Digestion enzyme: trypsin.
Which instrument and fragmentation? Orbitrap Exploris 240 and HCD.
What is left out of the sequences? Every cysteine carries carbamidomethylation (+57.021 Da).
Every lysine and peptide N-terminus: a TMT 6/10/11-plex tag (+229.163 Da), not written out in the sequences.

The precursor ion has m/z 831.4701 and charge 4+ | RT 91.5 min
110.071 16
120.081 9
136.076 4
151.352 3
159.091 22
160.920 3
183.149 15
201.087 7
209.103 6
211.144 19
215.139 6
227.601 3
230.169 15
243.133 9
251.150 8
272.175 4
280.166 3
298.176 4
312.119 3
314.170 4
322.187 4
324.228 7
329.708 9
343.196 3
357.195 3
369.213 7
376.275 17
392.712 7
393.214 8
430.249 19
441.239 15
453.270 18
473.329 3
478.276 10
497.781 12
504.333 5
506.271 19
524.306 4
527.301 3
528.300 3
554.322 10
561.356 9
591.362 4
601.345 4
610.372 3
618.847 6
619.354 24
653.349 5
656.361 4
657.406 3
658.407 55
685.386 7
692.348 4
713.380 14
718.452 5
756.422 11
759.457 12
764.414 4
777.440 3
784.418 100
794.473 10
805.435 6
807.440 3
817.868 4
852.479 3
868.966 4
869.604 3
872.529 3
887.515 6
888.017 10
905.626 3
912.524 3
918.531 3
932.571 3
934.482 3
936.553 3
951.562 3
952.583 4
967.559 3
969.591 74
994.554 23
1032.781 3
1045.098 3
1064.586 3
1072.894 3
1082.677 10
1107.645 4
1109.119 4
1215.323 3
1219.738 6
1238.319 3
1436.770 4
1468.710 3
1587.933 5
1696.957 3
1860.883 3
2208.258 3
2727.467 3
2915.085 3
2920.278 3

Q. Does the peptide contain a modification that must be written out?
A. No.

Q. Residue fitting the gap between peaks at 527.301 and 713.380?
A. Here the gap is 186.079, a match for tryptophan (W) with its residue mass of 186.079.

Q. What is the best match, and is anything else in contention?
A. AEPWAPLLEAELWPSLAHLPLTPGQK
Reliability: 0.99

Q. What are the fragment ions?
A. immonium H 110.07 | immonium W 159.09 | PL-CO internal 183.15 | EA internal 201.09 | AH internal 209.10 | PL internal 211.14 | LT internal 215.14 | whole tag 230.17 | LE internal 243.13 | HL internal 251.15 | PSL-H2O internal 280.17 | PSL internal 298.18 | LEA internal 314.17 | LAH internal 322.19 | PLL internal 324.23 | y4^2+ 329.71 | PSLA internal 369.21 | y1 376.28 | b2 430.25 | PLLE internal 453.27 | y2 504.33 | PSLAH internal 506.27 | PLLEA internal 524.31 | b3 527.30 | y3 561.36 | y9^2+ 610.37 | PSLAHL internal 619.35 | PLLEAE internal 653.35 | y4 658.41 | a4 685.39 | b4 713.38 | a5 756.42 | y5 759.46 | b5 784.42 | y13^2+ 794.47 | y6 872.53 | y14^2+ 887.52 | y14^2+ 13C 888.02 | y7 969.59 | b7 994.55 | y8 1082.68 | b8 1107.65 | y9 1219.74 | b11 1436.77 | y13 1587.93

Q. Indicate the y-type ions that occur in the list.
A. y1, y2, y3, y4, y5, y6, y7, y8, y9, y13 and y14.

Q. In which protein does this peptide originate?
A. Protein-glucosylgalactosylhydroxylysine glucosidase (Pgghg, Q8BP56), residues 650 to 675.

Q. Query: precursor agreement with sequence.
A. A theoretical m/z of 831.4706 puts the error at -0.5 ppm.